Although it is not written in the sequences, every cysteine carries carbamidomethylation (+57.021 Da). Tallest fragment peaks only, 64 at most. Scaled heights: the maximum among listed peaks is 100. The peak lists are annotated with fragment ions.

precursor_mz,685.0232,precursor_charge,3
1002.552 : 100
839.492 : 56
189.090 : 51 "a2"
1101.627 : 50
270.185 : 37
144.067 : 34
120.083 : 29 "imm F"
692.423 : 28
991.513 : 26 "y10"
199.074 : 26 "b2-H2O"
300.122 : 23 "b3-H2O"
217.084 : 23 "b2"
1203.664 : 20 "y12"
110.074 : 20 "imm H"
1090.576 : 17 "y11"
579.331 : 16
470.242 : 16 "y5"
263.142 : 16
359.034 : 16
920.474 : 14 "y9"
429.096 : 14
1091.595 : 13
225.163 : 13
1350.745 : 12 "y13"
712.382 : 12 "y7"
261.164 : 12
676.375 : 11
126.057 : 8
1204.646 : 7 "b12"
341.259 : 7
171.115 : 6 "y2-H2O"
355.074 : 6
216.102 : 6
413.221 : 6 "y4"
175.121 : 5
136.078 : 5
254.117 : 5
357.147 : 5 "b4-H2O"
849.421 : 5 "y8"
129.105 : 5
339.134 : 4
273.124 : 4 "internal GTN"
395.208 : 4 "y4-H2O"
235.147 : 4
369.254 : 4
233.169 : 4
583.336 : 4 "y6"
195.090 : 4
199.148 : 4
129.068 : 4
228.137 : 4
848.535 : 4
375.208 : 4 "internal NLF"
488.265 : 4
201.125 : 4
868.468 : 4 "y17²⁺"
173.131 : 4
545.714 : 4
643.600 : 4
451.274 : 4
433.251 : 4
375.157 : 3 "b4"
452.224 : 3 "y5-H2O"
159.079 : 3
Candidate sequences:
1. DTTGTNLFLVAAHEIGHSLG (99%)
Molecular formula: C90H141N25O30
Theoretical neutral mass: 2052.0276 Da
Error: +9.8 ppm
Source protein: Stromelysin-1 (MMP3, P08254)
Residues: 206-225
Protein's organism: Homo sapiens
Observed mass: 2052.048 Da

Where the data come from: Sample species: Homo sapiens. Fragmentation mode: HCD.